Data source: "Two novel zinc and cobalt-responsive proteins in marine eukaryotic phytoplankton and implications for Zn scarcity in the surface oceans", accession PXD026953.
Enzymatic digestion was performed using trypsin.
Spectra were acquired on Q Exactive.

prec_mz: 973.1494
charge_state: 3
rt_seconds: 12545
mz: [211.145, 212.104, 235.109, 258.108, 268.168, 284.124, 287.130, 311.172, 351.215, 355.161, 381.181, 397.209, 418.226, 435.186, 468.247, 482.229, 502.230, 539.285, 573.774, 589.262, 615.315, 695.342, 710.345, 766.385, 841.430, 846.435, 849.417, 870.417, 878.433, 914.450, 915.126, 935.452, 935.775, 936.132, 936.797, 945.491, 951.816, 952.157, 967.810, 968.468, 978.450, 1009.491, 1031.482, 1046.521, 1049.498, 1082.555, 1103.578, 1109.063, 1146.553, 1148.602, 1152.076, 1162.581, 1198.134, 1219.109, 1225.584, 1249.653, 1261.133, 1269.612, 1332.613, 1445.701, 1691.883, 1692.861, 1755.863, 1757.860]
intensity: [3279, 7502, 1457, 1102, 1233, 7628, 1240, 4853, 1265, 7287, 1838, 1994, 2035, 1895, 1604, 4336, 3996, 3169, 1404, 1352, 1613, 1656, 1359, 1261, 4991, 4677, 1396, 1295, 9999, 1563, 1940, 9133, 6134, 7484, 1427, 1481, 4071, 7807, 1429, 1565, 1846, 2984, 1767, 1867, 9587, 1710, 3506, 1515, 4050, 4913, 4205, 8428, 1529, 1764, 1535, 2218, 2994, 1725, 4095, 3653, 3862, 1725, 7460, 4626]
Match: IPGEAFSFEAIPNVLDAHDALLDTSM[Oxidation]K, 0.98
Mods: oxidation on M26
Formula: C130H201N31O43S
Calculated mass: 2916.4215 Da
Matched intensity: 65%
Cleavages seen: 17 of 26
Protein: Photosystem I light harvesting protein (lhcA, B8LE61)
Order not fixed by the main ion series: S7-F8, P12-V14, D16-A17, D19-L21, L22-D23, S25-K27
Identified fragments: 211.145 is b2, 258.108 is GEA internal, 268.168 is b3, 284.124 is PGE internal, 311.172 is PNV internal, 355.161 is PGEA internal, 381.181 is y3, 397.209 is b4, 435.186 is EAFS internal, 468.247 is b5, 482.229 is y4, 502.230 is PGEAF internal, 539.285 is PNVLD internal, 573.774 is y10++, 589.262 is PGEAFS internal, 615.315 is b6, 710.345 is y6, 846.435 is y16-CH4SO++, 849.417 is b8, 878.433 is y16++, 935.452 is y26+++, 945.491 is y9-CH4SO, 951.816 is precursor-CH4SO+++, 952.157 is precursor-CH4SO+++ isotope, 978.450 is b9, 1009.491 is y9, 1031.482 is b10-H2O, 1049.498 is b10, 1082.555 is y10-CH4SO, 1146.553 is y10, 1152.076 is y21++, 1162.581 is b11, 1261.133 is y23++, 1332.613 is y12, 1445.701 is y13, 1755.863 is y16